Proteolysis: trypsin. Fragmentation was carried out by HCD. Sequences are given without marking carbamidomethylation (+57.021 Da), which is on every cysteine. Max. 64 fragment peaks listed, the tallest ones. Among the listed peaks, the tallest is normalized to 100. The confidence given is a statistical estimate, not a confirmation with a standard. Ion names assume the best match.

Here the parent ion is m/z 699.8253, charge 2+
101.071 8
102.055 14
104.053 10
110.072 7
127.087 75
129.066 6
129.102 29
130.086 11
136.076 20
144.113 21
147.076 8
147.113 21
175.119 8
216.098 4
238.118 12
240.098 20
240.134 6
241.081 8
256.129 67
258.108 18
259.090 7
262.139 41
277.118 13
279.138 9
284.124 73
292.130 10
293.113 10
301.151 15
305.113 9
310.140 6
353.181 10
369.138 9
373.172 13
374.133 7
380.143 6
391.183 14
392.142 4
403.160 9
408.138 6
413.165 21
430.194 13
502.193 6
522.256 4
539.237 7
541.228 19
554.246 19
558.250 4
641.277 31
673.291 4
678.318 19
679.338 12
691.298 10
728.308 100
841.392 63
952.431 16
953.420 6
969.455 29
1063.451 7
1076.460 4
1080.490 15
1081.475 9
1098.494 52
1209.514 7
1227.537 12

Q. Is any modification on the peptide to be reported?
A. Yes, record carbamylation on the N-terminus.

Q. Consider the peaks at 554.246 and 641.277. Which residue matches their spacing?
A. The residue matching the gap of 87.031 is serine (S), residue mass 87.032.

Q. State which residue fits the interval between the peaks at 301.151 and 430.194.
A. The gap amounts to 129.043; the matching residue is glutamate (E) at residue mass 129.043.

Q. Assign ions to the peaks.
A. 147.113: y1 +K, 262.139: y2 +D, 391.183: y3 +E, 554.246: y4 +Y, 641.277: y5 +S, 728.308: y6 +S, 841.392: y7 +L, 969.455: y8 +Q, 1098.494: y9 +E, 1227.537: y10 +E, 301.151: b2 +(+43.01)-KE, 430.194: b3 +E, 558.250: b4 +Q, 129.102: y1-H2O, 130.086: y1-NH3, 373.172: y3-H2O, 952.431: y8-NH3, 1080.490: y9-H2O, 1081.475: y9-NH3, 1209.514: y10-H2O, 284.124: b2-NH3, 413.165: b3-NH3, 541.228: b4-NH3, 144.113: a1, 240.098: int EQ-H2O, 241.081: int EE-H2O, 258.108: int EQ, 259.090: int EE, 293.113: int YE, 380.143: int SYE, 408.138: int YED, 101.071: imm(Q), 102.055: imm(E), 136.076: imm(Y)

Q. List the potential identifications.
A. (+43.01)-KEEQLSSYEDK
Posterior probability: 95%

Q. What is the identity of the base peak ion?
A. The identity of the m/z 728.308 peak is y6: the last 6 residues (SSYEDK), charge 1+.

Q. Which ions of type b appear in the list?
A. b2, b3 and b4.

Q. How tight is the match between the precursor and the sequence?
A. The error is +3.6 ppm relative to the theoretical m/z of 699.8228.